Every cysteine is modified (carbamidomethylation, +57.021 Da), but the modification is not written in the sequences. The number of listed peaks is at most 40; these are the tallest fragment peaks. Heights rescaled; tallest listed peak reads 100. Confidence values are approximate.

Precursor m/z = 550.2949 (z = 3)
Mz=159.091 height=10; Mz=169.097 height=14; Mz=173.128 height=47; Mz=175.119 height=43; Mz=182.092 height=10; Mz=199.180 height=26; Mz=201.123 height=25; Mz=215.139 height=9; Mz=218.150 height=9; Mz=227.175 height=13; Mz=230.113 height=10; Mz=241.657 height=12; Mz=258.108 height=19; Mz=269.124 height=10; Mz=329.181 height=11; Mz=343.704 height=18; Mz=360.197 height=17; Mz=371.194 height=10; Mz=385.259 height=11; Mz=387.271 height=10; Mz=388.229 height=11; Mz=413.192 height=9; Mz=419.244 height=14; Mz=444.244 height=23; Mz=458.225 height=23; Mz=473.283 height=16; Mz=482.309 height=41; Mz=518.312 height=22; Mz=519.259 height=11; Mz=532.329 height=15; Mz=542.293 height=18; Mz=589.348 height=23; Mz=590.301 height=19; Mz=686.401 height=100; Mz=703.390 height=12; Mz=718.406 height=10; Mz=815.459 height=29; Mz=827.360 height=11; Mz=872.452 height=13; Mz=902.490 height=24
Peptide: SLQEIYTQPAMLVR 99%
Elemental formula: C73H121N19O22S
Theoretical neutral mass: 1647.8654 Da
Precursor error: -1.5 ppm
Explained intensity: 48%
Cleavages seen: 8 of 13
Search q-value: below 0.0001
Protein match: DNA gyrase subunit B (gyrB, Q5LWU8)
Stretches of unproven order: S1-L2, I5-Q8, L12-V13
Ion assignments:
686.40 y6
173.13 a2
175.12 y1
201.12 b2
458.23 b4
589.35 y5
518.31 y4
258.11 internal QE
343.70 y6 2+
169.10 internal PA
329.18 b3
387.27 y3
230.11 internal TQ
371.19 internal LQE

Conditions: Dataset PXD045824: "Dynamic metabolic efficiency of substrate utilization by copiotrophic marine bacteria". Species in the dataset: Alteromonas macleodii and Ruegeria pomeroyi DSS-3. Sample conditions: strain: DSS-3; material: cells; medium: acetate. The digestion used trypsin. Instrument used: Orbitrap Fusion.